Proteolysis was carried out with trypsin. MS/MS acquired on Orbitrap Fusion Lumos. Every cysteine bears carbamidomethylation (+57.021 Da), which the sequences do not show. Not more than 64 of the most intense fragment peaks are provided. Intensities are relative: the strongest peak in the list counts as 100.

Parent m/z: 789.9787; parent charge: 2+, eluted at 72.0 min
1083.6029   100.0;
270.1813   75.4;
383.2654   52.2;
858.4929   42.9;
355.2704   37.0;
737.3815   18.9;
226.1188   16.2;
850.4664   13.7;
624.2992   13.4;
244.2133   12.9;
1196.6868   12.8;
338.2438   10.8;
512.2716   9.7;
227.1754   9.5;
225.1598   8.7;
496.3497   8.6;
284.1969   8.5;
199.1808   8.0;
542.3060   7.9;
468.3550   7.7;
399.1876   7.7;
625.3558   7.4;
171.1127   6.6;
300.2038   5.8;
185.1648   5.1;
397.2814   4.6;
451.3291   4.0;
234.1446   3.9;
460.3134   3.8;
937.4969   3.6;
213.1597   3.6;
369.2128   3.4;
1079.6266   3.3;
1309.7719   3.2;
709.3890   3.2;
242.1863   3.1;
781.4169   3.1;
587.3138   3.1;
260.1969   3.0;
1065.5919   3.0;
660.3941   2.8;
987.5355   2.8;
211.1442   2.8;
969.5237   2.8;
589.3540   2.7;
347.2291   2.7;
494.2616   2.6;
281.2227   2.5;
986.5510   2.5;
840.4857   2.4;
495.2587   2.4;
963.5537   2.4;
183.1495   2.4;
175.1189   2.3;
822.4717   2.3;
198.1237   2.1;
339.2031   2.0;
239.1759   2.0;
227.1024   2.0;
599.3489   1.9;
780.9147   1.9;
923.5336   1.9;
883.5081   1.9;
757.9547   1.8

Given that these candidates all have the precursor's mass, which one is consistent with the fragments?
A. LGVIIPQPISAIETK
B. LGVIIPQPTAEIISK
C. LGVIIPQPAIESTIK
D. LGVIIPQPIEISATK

LGVIIPQPTAEIISK, option B. Ion matches (b and y): 10 for A, 15 for B, 11 for C and 10 for D.

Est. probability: 99%
Peak assignments:
y2 234.14
y3 347.23
y4 460.31
y5 589.35
y6 660.39
y8 858.49
y9 986.55
y10 1083.60
y10^2+ 542.31
y11 1196.69
y12 1309.77
b2 171.11
b3 270.18
b4 383.27
b5 496.35
y8-H2O 840.49
y9-NH3 969.52
y10-H2O 1065.59
a3 242.19
a4 355.27
a5 468.36
IP-CO internal 183.15
VI-CO internal 185.16
PQ-CO internal 198.12
II-CO internal 199.18
IP internal 211.14
VI internal 213.16
PQ internal 226.12
II internal 227.18
IPQ internal 339.20
PTAE internal 399.19
PQPTA internal 495.26
PTAEI internal 512.27
PQPTAE internal 624.30
PTAEII internal 625.36